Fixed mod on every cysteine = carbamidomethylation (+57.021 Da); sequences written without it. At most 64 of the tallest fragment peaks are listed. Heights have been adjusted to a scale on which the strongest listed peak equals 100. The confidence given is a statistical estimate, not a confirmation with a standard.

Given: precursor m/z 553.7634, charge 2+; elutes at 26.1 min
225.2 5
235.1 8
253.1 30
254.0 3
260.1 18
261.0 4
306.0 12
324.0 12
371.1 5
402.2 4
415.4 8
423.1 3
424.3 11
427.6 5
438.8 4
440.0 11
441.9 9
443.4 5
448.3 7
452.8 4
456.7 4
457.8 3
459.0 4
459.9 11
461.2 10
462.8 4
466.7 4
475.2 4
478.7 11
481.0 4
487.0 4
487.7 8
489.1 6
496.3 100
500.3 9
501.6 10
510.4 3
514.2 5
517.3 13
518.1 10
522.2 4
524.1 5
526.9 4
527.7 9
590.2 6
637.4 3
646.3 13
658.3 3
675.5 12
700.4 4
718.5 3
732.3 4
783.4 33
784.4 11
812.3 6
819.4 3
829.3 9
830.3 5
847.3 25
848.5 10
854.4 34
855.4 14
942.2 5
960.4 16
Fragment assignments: a2+ at 225.2 | b2-H2O+ at 235.1 | b2+ at 253.1 | y2+ at 260.1 | b3-H2O+ at 306.0 | b3+ at 324.0 | y3-H2O+ at 371.1 | b7++ at 424.3 | b4+ at 461.2 | y8++ at 496.3 | y4-NH3+ at 500.3 | y4+ at 517.3 | b5+ at 590.2 | y5+ at 646.3 | y6+ at 783.4 | y6+ isotope at 784.4 | b7-H2O+ at 829.3 | b7+ at 847.3 | b7+ isotope at 848.5 | y7+ at 854.4 | y7+ isotope at 855.4 | b8+ at 960.4
Assignment: DHAHEQEIK, 0.99
Mods: none
Mass error: -2.7 ppm
Matched intensity: 63%

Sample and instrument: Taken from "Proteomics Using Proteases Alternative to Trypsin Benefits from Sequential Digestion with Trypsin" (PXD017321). The sample was prepared from Schizosaccharomyces pombe OY26. Cells lysed in RIPA with protease inhibitors, short in-gel run on 4-12% Bis-Tris gel, reduction/alkylation, in-gel digestion (AspN or GluC, 16 h), C18 StageTip desalting; nanoLC C18 110 min gradient, Orbitrap Elite, top-20 CID in ion trap. Sample conditions: strain: oy26; material: whole cell lysate; extract: in-gel digest with AspN. Proteolysis was carried out with Asp-N. Spectra from LTQ Orbitrap Elite, fragmentation method CID. Fragment tolerance: 0.5 m/z.